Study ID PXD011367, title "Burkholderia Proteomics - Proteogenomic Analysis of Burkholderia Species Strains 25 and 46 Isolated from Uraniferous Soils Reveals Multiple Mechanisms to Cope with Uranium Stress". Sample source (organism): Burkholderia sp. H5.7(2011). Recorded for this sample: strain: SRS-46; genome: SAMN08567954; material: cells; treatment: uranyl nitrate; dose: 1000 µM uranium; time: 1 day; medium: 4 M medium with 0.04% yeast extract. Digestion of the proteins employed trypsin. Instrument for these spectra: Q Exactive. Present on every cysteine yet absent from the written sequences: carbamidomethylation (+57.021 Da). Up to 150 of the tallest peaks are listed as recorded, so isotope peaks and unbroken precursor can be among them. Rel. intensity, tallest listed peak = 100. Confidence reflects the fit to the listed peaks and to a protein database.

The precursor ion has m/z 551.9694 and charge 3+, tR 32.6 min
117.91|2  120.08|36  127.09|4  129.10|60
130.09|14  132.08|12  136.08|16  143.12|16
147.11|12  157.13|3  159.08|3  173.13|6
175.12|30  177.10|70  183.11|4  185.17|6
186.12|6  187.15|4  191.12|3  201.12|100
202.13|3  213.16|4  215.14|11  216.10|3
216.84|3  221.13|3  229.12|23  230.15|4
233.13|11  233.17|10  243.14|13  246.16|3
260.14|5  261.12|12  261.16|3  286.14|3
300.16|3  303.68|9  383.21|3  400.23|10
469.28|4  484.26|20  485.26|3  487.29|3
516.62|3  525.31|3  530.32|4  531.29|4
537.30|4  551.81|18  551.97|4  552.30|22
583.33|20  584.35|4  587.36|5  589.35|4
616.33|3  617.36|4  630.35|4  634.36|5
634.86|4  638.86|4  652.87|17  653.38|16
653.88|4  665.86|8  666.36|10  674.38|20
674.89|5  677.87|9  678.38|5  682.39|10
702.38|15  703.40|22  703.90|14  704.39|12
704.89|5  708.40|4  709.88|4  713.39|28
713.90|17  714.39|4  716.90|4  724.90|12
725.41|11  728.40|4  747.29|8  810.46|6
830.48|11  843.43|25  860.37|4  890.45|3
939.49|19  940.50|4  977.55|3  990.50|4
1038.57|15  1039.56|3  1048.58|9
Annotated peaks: y1 = 175.12, a2 = 201.12, a2 isotope = 202.13, b2 = 229.12, y2 = 246.16, y3 = 383.21, y4 = 484.26, y4 isotope = 485.26, precursor+++ = 551.97, y5 = 583.33, b6 = 616.33, y11++ = 634.36, y11++ isotope = 634.86, y12++ = 677.87, y6 = 682.39, b13++ = 704.89, y13++ = 713.39, y13++ isotope = 713.90, y7 = 810.46, y8 = 939.49, y8 isotope = 940.50, y9 = 1038.57
Best match: DIASTKVEQVVTHAR (prob. 0.99)
Modified residues: none
Error: +1.1 ppm
Matched intensity: 31%
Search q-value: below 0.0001
From protein: ATP-dependent Clp protease adapter protein ClpS (clpS, A0A081V1Z8)
Residues the ladder does not order: D1-I2, T5-K6
Likely interfering peptide: LFDSQIPQR, charge 2, m/z 552.30; its peaks: b2 = 261.16, y3 = 400.23, y6 = 728.40, y7 = 843.43, y8 = 990.50